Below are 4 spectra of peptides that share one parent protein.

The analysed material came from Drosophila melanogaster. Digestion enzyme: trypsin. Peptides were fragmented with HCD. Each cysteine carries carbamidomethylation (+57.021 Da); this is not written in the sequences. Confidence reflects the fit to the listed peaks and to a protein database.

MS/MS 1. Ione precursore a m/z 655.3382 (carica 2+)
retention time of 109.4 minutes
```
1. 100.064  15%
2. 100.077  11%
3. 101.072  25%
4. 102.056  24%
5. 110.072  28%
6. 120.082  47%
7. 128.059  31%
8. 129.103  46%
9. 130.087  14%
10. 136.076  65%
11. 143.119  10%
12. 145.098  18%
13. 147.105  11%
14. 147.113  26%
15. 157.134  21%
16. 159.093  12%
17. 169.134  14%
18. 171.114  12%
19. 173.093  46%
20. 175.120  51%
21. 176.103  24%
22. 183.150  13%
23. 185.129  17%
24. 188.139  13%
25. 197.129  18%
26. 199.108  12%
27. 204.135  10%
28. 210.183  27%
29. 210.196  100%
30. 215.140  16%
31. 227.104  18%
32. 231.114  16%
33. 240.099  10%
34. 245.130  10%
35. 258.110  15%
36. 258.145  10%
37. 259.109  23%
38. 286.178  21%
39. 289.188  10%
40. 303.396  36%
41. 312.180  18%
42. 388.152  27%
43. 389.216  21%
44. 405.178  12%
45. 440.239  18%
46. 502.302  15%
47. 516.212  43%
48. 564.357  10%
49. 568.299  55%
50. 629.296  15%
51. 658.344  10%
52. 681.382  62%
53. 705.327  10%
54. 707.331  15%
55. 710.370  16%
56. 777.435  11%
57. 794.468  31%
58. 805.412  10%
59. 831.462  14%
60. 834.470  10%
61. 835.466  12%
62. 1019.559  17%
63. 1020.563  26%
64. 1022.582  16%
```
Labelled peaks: y1 at 175.120 | y2 at 312.180 | y3 at 440.239 | y4 at 568.299 | y5 at 681.382 | y6 at 794.468 | b2 at 259.109 | b3 at 388.152 | b4 at 516.212 | b5 at 629.296 | y6-NH3 at 777.435 | a2 at 231.114 | FEQ internal at 405.178 | immonium Q at 101.072 | immonium E at 102.056 | immonium H at 110.072 | immonium F at 120.082
First choice: [Gln->pyro-Glu]-QFEQLIQQHR (almost certain, 99%)

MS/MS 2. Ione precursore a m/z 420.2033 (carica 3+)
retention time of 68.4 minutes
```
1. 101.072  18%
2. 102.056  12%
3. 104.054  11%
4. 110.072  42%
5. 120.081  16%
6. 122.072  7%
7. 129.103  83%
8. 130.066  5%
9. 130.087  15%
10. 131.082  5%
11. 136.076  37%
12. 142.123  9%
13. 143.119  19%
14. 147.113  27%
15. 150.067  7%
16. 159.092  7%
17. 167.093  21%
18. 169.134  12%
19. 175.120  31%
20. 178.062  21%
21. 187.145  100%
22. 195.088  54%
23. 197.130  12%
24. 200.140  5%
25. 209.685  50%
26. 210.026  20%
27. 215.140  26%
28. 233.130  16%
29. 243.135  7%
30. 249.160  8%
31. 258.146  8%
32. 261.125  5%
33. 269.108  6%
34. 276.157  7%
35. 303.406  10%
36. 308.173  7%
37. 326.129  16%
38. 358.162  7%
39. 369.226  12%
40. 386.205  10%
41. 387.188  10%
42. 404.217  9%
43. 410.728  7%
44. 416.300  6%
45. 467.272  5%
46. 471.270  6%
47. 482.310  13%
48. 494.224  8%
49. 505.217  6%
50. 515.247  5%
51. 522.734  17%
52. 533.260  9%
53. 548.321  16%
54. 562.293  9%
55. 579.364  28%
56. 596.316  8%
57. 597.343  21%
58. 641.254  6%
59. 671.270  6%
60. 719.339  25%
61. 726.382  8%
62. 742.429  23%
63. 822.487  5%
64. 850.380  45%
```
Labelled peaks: y1 at 147.113 | y2 at 276.157 | y3 at 404.217 | y4 at 533.260 | y5 at 719.339 | y6 at 850.380 | y7++ at 494.224 | y8++ at 522.734 | b2 at 215.140 | y1-H2O at 129.103 | y1-NH3 at 130.087 | y2-H2O at 258.146 | y3-H2O at 386.205 | y3-NH3 at 387.188 | y4-H2O at 515.247 | b2-H2O at 197.130 | a2 at 187.145 | IGH internal at 308.173 | GHM internal at 326.129 | immonium Q at 101.072 | immonium E at 102.056 | immonium M at 104.054 | immonium H at 110.072 | immonium W at 159.092
First choice: TIGHMWEQEK (almost certain, 99%)

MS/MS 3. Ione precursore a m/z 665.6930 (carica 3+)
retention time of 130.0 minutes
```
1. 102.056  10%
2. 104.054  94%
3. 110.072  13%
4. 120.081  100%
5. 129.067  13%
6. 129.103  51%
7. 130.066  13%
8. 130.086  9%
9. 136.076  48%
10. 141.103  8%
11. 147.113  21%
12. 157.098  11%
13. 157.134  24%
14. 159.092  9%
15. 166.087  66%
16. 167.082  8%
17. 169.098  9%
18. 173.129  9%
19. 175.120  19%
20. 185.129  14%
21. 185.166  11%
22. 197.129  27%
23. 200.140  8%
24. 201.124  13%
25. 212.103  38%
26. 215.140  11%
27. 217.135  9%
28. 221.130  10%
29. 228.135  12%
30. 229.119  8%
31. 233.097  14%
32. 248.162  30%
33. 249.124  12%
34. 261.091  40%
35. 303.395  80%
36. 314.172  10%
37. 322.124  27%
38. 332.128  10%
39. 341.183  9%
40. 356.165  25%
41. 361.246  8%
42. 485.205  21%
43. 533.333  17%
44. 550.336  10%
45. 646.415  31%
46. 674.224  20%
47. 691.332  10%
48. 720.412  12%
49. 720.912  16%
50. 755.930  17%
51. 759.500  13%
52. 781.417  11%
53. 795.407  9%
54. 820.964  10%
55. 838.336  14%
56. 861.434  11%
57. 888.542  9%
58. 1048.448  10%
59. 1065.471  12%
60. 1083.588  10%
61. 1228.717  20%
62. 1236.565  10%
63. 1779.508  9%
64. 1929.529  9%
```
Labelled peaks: y1 at 147.113 | y2 at 248.162 | y3 at 361.246 | y5 at 533.333 | y6 at 646.415 | y7 at 759.500 | y8 at 888.542 | y11 at 1228.717 | y13++ at 720.412 | y14++ at 755.930 | b3 at 356.165 | b4 at 485.205 | b11 at 1236.565 | y1-H2O at 129.103 | y1-NH3 at 130.086 | a2 at 197.129 | MEA internal at 332.128 | PDK internal at 341.183 | immonium E at 102.056 | immonium M at 104.054 | y13++ 13C at 720.912
First choice: [Gln->pyro-Glu]-QIMEAPNPDKELLATITK (almost certain, 99%)

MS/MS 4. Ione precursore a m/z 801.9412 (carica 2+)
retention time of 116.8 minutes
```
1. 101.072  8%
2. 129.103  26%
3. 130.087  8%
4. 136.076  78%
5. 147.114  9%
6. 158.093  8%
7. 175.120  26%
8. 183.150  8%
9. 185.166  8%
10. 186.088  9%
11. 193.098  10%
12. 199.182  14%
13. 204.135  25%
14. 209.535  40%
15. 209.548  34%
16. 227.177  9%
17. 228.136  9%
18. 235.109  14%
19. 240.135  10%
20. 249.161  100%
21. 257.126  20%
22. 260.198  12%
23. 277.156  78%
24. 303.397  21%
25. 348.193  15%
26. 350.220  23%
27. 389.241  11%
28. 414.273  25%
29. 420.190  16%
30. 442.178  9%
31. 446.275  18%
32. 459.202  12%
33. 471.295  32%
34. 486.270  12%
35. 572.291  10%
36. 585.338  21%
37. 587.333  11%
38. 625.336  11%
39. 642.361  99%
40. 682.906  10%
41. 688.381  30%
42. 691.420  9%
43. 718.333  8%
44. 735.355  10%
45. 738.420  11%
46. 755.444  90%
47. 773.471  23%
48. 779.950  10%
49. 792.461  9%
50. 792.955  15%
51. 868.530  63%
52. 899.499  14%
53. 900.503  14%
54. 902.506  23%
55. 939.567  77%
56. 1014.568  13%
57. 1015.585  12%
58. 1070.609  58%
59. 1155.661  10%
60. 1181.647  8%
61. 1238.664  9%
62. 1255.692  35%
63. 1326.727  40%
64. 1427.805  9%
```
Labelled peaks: y1 at 147.114 | y2 at 204.135 | y4 at 414.273 | y5 at 471.295 | y6 at 585.338 | y7 at 642.361 | y8 at 755.444 | y9 at 868.530 | y10 at 939.567 | y11 at 1070.609 | y13 at 1255.692 | y14 at 1326.727 | b2 at 277.156 | b3 at 348.193 | b7 at 735.355 | y1-H2O at 129.103 | y1-NH3 at 130.087 | y7-NH3 at 625.336 | y8-NH3 at 738.420 | y12-NH3 at 1181.647 | y13-NH3 at 1238.664 | b7-NH3 at 718.333 | a2 at 249.161 | GQ-CO internal at 158.093 | GQ internal at 186.088 | IL-CO internal at 199.182 | IL internal at 227.177 | YA internal at 235.109 | AGQ internal at 257.126 | YAGQ internal at 420.190 | immonium Q at 101.072 | immonium Y at 136.076
First choice: IYAGQMAILGNGPLGK (almost certain, 99%)

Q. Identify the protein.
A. 5-demethoxyubiquinone hydroxylase, mitochondrial (Coq7, Q9W3W4).

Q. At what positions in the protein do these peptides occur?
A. IYAGQMAILGNGPLGK (69-84), TIGHMWEQEK (85-94), QFEQLIQQHR (99-108), QIMEAPNPDKELLATITK (158-175).

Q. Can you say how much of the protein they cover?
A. They cover 25% of the protein, 54 of its 219 residues.